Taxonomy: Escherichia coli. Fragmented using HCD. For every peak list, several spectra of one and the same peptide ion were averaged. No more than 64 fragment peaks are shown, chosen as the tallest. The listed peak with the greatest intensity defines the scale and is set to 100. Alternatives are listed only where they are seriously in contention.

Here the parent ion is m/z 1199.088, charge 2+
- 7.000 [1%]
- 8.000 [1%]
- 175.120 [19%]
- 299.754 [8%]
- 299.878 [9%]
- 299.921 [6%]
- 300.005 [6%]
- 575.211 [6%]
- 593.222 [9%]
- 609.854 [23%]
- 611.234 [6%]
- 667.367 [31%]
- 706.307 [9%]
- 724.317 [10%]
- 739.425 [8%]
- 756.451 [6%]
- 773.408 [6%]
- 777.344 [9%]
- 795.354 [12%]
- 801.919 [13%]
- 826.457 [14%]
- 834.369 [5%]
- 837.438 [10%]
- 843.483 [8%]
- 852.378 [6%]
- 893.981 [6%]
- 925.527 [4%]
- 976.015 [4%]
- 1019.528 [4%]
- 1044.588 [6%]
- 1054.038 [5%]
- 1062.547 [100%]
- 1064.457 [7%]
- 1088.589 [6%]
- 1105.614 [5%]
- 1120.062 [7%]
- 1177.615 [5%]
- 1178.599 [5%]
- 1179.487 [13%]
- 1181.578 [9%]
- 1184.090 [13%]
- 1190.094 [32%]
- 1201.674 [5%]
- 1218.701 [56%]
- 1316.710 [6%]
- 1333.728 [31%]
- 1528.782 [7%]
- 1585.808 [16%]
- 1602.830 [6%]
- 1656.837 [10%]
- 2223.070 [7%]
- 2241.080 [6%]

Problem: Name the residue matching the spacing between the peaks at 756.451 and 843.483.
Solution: Peak-to-peak difference 87.032; matches serine (S), residue mass 87.032.

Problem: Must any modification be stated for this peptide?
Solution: No, nothing to report.

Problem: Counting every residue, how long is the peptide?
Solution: The peptide has 22 residues.

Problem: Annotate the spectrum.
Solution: 175.120 is y1 +R, 756.451 is y6, 843.483 is y7 +S, 1105.614 is y9 +YV, 1218.701 is y10 +I, 1333.728 is y11 +D, 667.367 is y11++, 773.408 is y13++ +PD, 1602.830 is y14 +G, 801.919 is y14++, 837.438 is y15++ +A, 893.981 is y16++ +L, 1062.547 is y19++ +SSY, 1120.062 is y20++ +D, 611.234 is b6, 724.317 is b7 +L, 795.354 is b8 +A, 852.378 is b9 +G, 1064.457 is b11 +PD, 1179.487 is b12 +D, 2223.070 is b21, 739.425 is y6-NH3, 826.457 is y7-NH3, 925.527 is y8-NH3, 1088.589 is y9-NH3, 1201.674 is y10-NH3, 1316.710 is y11-NH3, 1528.782 is y13-NH3, 1585.808 is y14-NH3, 1656.837 is y15-NH3, 1054.038 is y19-NH3++, 593.222 is b6-H2O, 706.307 is b7-H2O, 777.344 is b8-H2O, 834.369 is b9-H2O, 1190.094 is precursor-H2O++

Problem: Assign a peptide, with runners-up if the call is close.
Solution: {"SADSSYLAGPDDIYVSPSQIRR": "firm"}

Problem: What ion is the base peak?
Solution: For m/z 1062.547, the assignment is y19++: the last 19 residues (SSYLAGPDDIYVSPSQIRR), charge 2+.